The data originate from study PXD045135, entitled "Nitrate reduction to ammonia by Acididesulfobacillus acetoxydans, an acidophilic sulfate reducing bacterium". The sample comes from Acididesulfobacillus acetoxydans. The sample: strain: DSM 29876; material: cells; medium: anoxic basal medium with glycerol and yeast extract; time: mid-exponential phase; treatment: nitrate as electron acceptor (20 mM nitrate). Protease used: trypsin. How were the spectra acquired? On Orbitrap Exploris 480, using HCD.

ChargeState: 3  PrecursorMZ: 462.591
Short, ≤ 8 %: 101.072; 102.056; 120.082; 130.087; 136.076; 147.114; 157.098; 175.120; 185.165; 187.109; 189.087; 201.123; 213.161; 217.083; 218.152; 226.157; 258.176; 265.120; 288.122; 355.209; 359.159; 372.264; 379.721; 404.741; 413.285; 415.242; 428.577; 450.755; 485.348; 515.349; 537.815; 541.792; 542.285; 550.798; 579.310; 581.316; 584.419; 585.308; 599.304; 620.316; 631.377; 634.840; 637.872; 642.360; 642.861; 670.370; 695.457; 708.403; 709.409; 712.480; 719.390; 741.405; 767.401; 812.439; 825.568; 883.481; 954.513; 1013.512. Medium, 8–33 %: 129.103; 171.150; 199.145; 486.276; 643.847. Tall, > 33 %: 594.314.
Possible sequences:
1. VVSEAAAAGDRIAR (confidence 99%)
Modified residues: none
Elemental formula: C57H100N20O20
Theoretical neutral mass: 1384.7423 Da
Intensity explained: 73%
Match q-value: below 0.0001
Observed mass: 1384.751 Da
Fragment ions: 594.314 -> y12^2+; 171.150 -> a2; 486.276 -> y10^2+; 643.847 -> y13^2+; 199.145 -> b2; 550.798 -> y11^2+; 175.120 -> y1; 450.755 -> y9^2+; 217.083 -> internal SE; 288.122 -> internal SEA; 812.439 -> y8-NH3; 585.308 -> y12-H2O^2+; 258.176 -> y4^2+; 741.405 -> y7-NH3; 670.370 -> y6-NH3; 189.087 -> internal SE-CO; 634.840 -> y13-H2O^2+; 187.109 -> internal VS; 515.349 -> y4; 415.242 -> y8^2+; 883.481 -> y9-NH3; 359.159 -> internal SEAA; 102.056 -> imm. E; 379.721 -> y7^2+; 542.285 -> y11-NH3^2+; 954.513 -> y10-NH3; 541.792 -> y11-H2O^2+
Probable co-eluting peptide: VLQVLPKK, charge 2, m/z 462.82; its peaks: 147.114 -> y1; 213.161 -> b2; 372.264 -> y3; 485.348 -> y4; 584.419 -> y5; 712.480 -> y6